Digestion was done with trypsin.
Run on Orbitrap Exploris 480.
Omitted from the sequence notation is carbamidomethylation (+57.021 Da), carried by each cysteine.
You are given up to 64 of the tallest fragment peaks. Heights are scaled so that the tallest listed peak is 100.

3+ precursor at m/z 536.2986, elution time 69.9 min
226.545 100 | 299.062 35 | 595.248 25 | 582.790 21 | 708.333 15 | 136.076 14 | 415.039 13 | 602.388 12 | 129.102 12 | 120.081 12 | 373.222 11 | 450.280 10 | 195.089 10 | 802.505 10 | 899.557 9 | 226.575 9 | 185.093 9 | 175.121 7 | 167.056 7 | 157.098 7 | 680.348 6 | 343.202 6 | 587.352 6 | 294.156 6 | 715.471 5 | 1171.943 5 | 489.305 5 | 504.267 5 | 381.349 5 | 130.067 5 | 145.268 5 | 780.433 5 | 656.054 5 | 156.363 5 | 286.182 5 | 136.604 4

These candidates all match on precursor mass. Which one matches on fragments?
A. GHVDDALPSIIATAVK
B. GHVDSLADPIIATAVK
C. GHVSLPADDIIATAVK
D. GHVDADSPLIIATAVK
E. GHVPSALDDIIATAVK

A

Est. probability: 99%
Annotated peaks: 129.102 (y1-18); 195.089 (b2); 294.156 (b3); 450.280 (y9^2); 489.305 (y5); 595.248 (b6); 602.388 (y6); 708.333 (b7); 715.471 (y7); 802.505 (y8); 899.557 (y9)